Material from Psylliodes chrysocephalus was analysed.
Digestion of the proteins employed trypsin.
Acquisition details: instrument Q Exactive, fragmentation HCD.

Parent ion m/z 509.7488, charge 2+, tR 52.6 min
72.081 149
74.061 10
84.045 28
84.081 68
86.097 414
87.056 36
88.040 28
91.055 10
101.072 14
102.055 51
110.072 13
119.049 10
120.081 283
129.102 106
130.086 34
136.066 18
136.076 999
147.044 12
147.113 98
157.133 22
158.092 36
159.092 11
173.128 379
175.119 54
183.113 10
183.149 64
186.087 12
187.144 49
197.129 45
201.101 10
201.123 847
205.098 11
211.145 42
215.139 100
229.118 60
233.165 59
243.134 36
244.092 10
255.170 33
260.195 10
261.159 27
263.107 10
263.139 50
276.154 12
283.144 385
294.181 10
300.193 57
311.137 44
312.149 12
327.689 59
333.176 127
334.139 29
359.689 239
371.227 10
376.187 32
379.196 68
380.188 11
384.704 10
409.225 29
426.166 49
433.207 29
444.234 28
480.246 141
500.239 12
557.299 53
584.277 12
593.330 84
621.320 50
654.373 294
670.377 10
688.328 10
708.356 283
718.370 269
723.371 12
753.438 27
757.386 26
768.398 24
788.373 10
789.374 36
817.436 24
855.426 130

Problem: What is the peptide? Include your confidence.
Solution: YFDIFGEK
Probability correct: 99%
Next best: nothing close

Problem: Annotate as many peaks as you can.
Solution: immonium E-H2O 84.045 | immonium K-NH3 84.081 | immonium L/I 86.097 | immonium D 88.040 | immonium E 102.055 | immonium F 120.081 | y1-H2O 129.102 | y1-NH3 130.086 | immonium Y 136.076 | y1 147.113 | int(DI-CO) 201.123 | int(FG) 205.098 | int(DI) 229.118 | int(IF-CO) 233.165 | int(IF) 261.159 | y2 276.154 | a2 283.144 | b2 311.137 | y3 333.176 | int(FGE) 334.139 | int(FDI) 376.187 | b3 426.166 | int(DIFG) 433.207 | y4 480.246 | y5 593.330 | y6 708.356 | y7 855.426

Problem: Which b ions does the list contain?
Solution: b2 and b3.